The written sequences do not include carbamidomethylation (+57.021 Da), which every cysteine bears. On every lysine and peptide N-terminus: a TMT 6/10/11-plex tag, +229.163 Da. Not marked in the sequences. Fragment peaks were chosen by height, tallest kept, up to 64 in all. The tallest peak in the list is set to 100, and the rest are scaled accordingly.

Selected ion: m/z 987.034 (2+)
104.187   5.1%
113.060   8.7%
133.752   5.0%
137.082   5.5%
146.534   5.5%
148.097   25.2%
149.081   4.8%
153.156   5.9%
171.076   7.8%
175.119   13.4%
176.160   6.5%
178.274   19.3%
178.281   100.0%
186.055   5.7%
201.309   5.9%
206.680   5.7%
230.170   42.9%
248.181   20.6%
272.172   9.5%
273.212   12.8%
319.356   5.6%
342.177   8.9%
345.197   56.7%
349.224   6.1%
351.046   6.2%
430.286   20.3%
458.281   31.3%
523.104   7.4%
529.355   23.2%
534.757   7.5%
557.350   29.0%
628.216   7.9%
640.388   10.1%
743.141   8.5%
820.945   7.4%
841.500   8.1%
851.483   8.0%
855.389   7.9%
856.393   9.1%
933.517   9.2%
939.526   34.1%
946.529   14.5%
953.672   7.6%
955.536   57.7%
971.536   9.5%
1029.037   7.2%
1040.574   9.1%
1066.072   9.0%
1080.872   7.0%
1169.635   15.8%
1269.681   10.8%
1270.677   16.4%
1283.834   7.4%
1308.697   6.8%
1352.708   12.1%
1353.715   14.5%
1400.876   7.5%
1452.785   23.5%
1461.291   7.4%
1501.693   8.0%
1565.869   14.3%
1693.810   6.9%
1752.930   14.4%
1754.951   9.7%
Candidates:
1) DIVM(+15.99)TQTPPSLSVSPR	0.99
PTMs: oxidation on M4
Molecular formula: C82[13C]4H146N21[15N]O28S
Intensity explained: 34%
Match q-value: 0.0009
Neutral mass: 1972.053 Da
Ions assigned:
ion	m/z
y1	175.119
intact tag	230.170
y2	272.172
y3-17	342.177
b1	345.197
a2	430.286
b2	458.281
a3	529.355
b3	557.350
b4-64	640.388
y9	939.526
y10	1040.574
y12	1269.681
y12 isotope	1270.677

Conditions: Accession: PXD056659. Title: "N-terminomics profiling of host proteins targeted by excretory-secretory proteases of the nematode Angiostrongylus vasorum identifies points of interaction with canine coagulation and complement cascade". The study's record names Canis lupus familiaris and Angiostrongylus vasorum. Sample details: material: plasma (citrate); health: healthy; tmt channels: Angiostrongylus vasorum ESP-treated and PBS control, 5 dogs each; extract: post-polymer N-terminal peptides (TAILS). Cleavage enzyme: trypsin. Instrument = Orbitrap Fusion Lumos; fragmentation = HCD.